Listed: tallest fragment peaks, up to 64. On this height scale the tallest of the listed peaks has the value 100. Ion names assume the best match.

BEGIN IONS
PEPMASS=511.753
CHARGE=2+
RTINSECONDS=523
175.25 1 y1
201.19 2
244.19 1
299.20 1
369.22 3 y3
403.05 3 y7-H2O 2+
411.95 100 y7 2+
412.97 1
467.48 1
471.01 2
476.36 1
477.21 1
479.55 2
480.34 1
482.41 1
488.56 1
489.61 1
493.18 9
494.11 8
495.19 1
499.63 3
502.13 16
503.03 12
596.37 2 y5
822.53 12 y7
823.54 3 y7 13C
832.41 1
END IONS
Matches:
- AEPENLGHR - very high, 99%
Mods: none | Calculated mass: 1021.4941 Da | Bond coverage: 4 of 8 | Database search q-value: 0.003 | Precursor neutral mass: 1021.491 Da | Order taken from the database: A1-E2, P3-E4, N5-L6, G7-H8

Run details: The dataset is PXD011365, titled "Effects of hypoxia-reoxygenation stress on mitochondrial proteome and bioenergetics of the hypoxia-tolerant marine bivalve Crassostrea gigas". This one is from Magallana gigas. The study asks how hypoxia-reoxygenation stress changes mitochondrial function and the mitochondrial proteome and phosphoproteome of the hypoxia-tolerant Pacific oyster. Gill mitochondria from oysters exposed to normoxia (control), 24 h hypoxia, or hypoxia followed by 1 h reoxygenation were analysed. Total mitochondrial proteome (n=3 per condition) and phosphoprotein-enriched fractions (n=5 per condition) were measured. Experimental condition: material: gill mitochondria. The proteins had been digested by trypsin. Note that fragmentation was by CID. Fragment tolerance: 0.5 m/z.